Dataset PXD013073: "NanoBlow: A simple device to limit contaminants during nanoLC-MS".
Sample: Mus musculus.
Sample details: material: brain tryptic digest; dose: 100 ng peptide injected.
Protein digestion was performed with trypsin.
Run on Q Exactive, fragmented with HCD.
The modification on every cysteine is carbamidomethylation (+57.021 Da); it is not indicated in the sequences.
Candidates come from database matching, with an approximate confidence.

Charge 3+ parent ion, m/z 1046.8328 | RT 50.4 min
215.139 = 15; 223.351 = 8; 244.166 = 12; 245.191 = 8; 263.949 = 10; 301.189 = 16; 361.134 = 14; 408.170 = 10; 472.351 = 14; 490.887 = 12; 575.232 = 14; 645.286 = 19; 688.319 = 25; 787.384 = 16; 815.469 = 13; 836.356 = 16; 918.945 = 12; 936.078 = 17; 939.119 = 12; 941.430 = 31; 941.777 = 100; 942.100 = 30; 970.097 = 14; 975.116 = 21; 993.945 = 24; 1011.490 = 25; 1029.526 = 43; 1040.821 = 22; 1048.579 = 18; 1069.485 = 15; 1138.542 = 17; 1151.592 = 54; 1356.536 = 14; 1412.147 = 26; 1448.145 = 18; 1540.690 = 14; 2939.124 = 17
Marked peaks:
215.14 b2
244.17 y2
301.19 y3
918.95 y15++
941.43 y25+++
975.12 y26+++
993.95 b18++
1011.49 y17++
1040.82 prec-NH3+++
1151.59 y10
Peptide call: TLTPGGHAEHDGQPYCHKPCYGILFGPK at M+1 (low)